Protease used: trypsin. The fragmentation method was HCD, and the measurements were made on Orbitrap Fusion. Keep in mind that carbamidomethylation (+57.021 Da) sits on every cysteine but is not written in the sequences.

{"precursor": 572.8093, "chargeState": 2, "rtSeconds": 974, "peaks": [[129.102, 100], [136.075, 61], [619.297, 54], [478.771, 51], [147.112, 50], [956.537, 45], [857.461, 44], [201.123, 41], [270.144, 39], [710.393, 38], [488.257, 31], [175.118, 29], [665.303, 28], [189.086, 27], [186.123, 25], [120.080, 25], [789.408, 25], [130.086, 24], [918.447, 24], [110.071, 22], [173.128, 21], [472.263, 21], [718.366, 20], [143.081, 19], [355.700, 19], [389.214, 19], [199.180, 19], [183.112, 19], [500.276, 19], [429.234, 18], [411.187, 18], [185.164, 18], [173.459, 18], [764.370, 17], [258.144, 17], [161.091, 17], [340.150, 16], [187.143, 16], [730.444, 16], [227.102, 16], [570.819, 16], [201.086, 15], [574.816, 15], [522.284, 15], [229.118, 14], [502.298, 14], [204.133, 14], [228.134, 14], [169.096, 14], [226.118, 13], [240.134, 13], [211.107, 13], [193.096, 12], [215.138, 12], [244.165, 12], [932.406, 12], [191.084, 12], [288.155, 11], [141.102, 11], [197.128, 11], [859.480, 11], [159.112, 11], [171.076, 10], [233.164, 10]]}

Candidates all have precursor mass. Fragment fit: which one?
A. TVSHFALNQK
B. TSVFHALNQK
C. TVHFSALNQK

Answer B: TSVFHALNQK.

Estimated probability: 99%
Peaks accounted for: 129.102 (y1-H2O), 478.771 (y8^2), 147.112 (y1), 956.537 (y8), 857.461 (y7), 270.144 (b3-H2O), 710.393 (y6), 189.086 (b2), 120.080 (immonium F), 130.086 (y1-NH3), 110.071 (immonium H), 355.700 (y6^2), 389.214 (y3), 429.234 (y7^2), 258.144 (y2-NH3), 161.091 (a2), 522.284 (y9^2), 502.298 (y4), 288.155 (b3), 171.076 (b2-H2O)